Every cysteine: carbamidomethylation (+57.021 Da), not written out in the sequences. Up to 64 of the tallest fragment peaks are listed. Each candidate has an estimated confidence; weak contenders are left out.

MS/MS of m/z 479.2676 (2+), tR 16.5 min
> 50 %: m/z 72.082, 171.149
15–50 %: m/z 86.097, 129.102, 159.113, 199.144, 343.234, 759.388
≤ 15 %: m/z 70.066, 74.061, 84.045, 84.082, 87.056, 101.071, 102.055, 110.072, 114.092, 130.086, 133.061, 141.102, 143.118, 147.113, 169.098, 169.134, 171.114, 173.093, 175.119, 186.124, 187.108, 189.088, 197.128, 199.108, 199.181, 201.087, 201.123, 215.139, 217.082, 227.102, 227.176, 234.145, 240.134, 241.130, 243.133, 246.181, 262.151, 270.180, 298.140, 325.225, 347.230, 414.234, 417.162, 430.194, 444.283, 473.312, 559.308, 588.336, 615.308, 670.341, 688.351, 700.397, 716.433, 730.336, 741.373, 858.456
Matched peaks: 147.113: y1 +K | 246.181: y2 +V | 343.234: y3 +P | 444.283: y4 +T | 559.308: y5 +D | 688.351: y6 +E | 759.388: y7 +A | 858.456: y8 +V | 199.144: b2 +VV | 270.180: b3 +A | 129.102: y1-H2O | 130.086: y1-NH3 | 325.225: y3-H2O | 670.341: y6-H2O | 741.373: y7-H2O | 171.149: a2 | 143.118: internal VA-CO | 169.134: internal PV-CO | 171.114: internal VA | 173.093: internal AE-CO | 189.088: internal DT-CO | 197.128: internal PV | 199.108: internal TP | 201.087: internal AE | 217.082: internal DT | 417.162: internal AEDT | 70.066: P immonium | 72.082: V immonium | 74.061: T immonium | 84.045: E-H2O immonium | 84.082: K-NH3 immonium | 102.055: E immonium
Hits:
* VVAEDTPVK (prob. 99%)
Modified residues: none; Molecular formula: C42H72N10O15; Mass error: +2.9 ppm; Matched intensity: 72%; Cleavages seen: 8 of 8; Taxon: Myxococcus xanthus; Precursor neutral mass: 956.521 Da; Order not fixed by the main ion series: none

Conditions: Sample source (organism): Myxococcus xanthus DK 1622. Sample conditions: strain: DK1622 derivative. enzyme=trypsin. Which instrument? Q Exactive.